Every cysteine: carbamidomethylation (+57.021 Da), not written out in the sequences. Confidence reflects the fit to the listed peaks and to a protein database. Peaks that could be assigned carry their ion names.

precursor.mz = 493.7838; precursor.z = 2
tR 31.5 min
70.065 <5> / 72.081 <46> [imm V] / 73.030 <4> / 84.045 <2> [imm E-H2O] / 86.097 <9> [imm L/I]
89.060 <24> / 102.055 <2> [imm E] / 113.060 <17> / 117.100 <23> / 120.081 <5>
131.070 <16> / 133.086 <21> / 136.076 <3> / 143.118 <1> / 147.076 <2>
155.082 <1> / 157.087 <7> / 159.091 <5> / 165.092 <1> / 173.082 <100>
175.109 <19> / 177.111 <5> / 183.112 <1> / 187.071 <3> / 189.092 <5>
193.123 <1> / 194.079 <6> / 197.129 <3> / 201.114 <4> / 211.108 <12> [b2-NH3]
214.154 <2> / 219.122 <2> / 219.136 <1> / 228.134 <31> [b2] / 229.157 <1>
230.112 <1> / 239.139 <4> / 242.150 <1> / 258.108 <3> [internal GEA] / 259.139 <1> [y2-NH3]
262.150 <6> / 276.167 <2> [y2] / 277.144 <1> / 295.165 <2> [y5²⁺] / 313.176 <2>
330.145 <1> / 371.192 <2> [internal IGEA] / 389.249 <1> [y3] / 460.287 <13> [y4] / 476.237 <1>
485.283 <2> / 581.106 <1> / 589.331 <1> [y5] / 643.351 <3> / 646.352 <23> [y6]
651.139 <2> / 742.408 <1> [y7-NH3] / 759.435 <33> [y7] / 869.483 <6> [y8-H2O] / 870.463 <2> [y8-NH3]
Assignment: VQIGEALTR (high, 99%)
Mods: none
Formula: C42H75N13O14
Calculated monoisotopic mass: 985.5556 Da
Mass error: -2.6 ppm
Neutral mass: 985.553 Da

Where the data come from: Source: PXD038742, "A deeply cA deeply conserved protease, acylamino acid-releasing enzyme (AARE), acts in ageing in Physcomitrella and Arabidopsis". Recorded for this sample: organism: Physcomitrella patens. Proteins were subjected to digestion with trypsin. Spectra from Q Exactive.